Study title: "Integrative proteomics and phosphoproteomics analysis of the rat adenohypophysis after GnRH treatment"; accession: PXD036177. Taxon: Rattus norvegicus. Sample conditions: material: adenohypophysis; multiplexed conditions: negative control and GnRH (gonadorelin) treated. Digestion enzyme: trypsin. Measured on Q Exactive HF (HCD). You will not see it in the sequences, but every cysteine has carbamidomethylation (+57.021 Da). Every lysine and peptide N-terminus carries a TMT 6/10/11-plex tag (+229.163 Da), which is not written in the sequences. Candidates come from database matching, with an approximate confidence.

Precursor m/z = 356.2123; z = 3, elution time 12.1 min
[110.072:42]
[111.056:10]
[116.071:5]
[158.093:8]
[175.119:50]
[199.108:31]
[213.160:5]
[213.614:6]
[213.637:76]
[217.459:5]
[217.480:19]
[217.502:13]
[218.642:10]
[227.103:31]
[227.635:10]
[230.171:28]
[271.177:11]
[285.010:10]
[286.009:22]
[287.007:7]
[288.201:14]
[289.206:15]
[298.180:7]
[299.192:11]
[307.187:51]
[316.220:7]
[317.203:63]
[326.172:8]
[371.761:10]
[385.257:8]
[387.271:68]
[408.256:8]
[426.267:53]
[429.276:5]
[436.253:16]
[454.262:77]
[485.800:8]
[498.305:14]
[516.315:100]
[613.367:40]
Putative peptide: SHPEVLR
Probability correct: 99%
Modifications: only the fixed ones | Calculated mass: 1065.6134 Da | Error: +1.6 ppm | Explained intensity: 76% | Bonds covered: 6 of 6 | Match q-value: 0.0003 | Species: Rattus norvegicus | Neutral mass: 1065.615 Da | Stretches of unproven order: none
Peaks accounted for: imm H at 110.072 | y1-NH3 at 158.093 | y1 at 175.119 | int(PE-CO) at 199.108 | int(VL) at 213.160 | int(PE) at 227.103 | b2^2 at 227.635 | tag ion at 230.171 | y2-NH3 at 271.177 | y2 at 288.201 | a1 at 289.206 | y5-H2O^2 at 298.180 | y5^2 at 307.187 | b1 at 317.203 | int(PEV) at 326.172 | y3 at 387.271 | a2 at 426.267 | b2-H2O at 436.253 | b2 at 454.262 | y4-H2O at 498.305 | y4 at 516.315 | y5 at 613.367